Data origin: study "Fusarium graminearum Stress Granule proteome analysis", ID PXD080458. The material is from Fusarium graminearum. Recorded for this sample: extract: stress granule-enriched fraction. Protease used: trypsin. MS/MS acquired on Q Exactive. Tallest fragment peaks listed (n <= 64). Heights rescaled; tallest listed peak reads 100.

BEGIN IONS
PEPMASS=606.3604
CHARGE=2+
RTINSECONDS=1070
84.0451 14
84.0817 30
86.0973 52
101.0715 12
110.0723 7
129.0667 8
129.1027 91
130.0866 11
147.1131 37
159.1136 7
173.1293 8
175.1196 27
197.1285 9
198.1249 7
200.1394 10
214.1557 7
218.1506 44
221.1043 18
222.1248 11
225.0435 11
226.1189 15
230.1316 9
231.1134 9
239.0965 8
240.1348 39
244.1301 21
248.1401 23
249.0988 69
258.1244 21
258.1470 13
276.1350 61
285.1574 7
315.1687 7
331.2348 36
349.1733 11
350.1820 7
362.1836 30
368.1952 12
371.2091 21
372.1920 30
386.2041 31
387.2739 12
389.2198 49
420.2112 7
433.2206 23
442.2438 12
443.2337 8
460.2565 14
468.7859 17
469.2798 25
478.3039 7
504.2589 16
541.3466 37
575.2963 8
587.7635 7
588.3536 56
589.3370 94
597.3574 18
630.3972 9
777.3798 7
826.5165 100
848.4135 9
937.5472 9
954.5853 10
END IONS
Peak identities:
175.1196 → y1 +R
387.2739 → y3 +LV
630.3972 → y5 +KD
826.5165 → y7 +PV
954.5853 → y8 +Q
258.1470 → b2 +EK
386.2041 → b3 +Q
937.5472 → y8-NH3
468.7859 → y8-H2O++
469.2798 → y8-NH3++
240.1348 → b2-H2O
368.1952 → b3-H2O
597.3574 → precursor-H2O++
84.0451 → Imm-E-H2O
84.0817 → Imm-K-NH3
86.0973 → Imm-L/I
101.0715 → Imm-Q
Best candidate: EKQPVKDLVR
Certainty: 0.99
Could also be: none close
PTMs: none | Molecular formula: C53H94N16O16 | Bonds covered: 5 of 9 | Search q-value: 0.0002 | Residues the ladder does not order: E1-K2, P4-V5, K6-D7, L8-V9